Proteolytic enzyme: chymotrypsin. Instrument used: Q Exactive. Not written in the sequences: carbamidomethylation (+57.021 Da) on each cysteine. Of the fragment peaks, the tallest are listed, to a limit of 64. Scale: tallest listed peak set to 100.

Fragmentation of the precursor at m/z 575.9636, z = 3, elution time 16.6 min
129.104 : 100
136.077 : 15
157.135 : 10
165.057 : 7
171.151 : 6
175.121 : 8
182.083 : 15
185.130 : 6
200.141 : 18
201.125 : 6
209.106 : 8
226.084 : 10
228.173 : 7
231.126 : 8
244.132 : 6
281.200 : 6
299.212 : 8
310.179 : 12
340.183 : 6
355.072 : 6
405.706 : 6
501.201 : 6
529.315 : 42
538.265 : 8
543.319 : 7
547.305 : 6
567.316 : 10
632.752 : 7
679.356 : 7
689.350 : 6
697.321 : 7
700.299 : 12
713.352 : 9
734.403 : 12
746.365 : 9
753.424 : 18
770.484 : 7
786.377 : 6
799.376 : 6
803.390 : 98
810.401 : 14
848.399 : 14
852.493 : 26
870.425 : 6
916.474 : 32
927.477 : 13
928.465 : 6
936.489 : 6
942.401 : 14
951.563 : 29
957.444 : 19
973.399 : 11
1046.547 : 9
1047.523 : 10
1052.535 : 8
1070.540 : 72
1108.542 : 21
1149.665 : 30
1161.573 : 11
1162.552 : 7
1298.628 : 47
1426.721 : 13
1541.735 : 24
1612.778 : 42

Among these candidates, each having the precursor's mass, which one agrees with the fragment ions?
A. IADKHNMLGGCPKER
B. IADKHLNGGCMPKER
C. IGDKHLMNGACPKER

A, peptide IADKHNMLGGCPKER. Matched fragment ions of the b and y series: 17 for A, 8 for B and 4 for C.

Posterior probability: 99%
Peak labels: y1 175.121; y4 529.315; y5 689.350; y6 746.365; y7 803.390; y8 916.474; y9 1047.523; y10 1161.573; y11 1298.628; y12 1426.721; y13 1541.735; y14 1612.778; y14^3 538.265; b2 185.130; b6 679.356; b6^2 340.183; b7 810.401; b7^2 405.706; y7-NH3 786.377; b5-H2O 547.305; a2 157.135